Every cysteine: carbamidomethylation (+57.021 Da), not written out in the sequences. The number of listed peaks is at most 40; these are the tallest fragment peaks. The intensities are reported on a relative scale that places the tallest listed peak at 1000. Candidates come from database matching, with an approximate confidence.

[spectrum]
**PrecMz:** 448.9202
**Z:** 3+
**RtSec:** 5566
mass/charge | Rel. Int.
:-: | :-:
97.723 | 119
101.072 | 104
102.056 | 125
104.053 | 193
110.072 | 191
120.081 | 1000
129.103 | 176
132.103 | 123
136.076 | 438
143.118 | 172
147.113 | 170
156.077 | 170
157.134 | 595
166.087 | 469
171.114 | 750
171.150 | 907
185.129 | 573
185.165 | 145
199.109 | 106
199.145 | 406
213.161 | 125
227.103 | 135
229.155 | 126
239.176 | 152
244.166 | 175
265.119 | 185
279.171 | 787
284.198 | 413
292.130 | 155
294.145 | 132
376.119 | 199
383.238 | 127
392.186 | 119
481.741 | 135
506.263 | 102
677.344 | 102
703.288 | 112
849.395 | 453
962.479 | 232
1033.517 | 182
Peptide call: VVLALGDYMHVK - 99%
Modifications: none
Molecular formula: C62H101N15O16S
Calculated monoisotopic mass: 1343.7271 Da
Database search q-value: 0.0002
Species: Nematostella vectensis
Precursor neutral mass: 1343.739 Da
Residues whose order the peaks leave open: G6-D7, Y8-M9, H10-V11
Peak assignments: {"y1": 147.113, "y3": 383.238, "y5": 677.344, "y7": 849.395, "y8": 962.479, "y8^2": 481.741, "y9": 1033.517, "b2": 199.145, "y1-H2O": 129.103, "y2-NH3": 229.155, "a2": 171.150, "VLA internal": 284.198, "M immonium": 104.053, "H immonium": 110.072, "Y immonium": 136.076}

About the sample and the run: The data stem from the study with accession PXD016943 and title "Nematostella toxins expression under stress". Sample source (organism): Nematostella vectensis. Conditions of this sample: material: whole polyps (3 females pooled); strain: North Carolina population; treatment: control (20 °C, normal conditions). Digestion enzyme: trypsin. MS instrument: Q Exactive | fragmentation: HCD.